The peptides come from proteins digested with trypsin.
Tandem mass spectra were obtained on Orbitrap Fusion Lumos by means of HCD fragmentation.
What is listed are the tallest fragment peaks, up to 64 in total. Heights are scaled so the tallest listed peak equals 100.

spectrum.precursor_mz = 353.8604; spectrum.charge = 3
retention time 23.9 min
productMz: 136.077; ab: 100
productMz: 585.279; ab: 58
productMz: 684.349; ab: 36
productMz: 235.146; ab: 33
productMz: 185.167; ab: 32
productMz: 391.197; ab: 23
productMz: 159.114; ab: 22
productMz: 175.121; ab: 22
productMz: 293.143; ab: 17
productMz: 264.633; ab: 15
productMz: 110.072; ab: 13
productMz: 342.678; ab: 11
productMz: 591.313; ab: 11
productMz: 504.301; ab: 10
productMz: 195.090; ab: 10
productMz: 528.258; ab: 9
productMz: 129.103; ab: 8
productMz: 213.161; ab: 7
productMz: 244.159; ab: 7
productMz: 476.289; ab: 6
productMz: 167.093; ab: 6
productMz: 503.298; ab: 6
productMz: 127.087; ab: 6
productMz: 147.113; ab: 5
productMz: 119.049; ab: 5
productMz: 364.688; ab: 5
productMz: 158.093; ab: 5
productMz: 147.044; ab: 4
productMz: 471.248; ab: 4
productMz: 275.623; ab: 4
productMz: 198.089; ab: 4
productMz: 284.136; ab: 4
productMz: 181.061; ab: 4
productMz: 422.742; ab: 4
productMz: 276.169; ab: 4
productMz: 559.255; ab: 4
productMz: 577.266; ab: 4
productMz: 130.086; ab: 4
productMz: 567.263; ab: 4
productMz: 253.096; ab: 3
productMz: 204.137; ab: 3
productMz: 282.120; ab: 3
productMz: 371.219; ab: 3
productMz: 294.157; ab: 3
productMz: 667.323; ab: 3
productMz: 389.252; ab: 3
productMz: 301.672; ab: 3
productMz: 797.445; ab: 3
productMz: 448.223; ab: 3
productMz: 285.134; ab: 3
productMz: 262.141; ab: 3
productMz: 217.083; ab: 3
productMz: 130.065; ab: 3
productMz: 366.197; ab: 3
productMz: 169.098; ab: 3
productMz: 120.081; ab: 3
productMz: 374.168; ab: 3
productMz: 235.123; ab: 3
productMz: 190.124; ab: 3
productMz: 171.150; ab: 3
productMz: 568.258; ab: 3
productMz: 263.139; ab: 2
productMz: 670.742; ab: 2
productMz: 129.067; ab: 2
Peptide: YVIVGHSER
Probability: 99%
PTMs: none
Explained intensity: 70%
Bond coverage: 6 of 8
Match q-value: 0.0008
Observed mass: 1058.559 Da
Peak labels: 175.121: y1 | 391.197: y3 | 528.258: y4 | 264.633: y4++ | 585.279: y5 | 293.143: y5++ | 684.349: y6 | 342.678: y6++ | 263.139: b2 | 158.093: y1-NH3 | 374.168: y3-NH3 | 567.263: y5-H2O | 568.258: y5-NH3 | 284.136: y5-H2O++ | 667.323: y6-NH3 | 235.146: a2 | 167.093: int(GH-CO) | 185.167: int(VI-CO) | 195.090: int(GH) | 213.161: int(VI) | 217.083: int(SE) | 282.120: int(GHS) | 294.157: int(VGH) | 110.072: imm. H | 136.077: imm. Y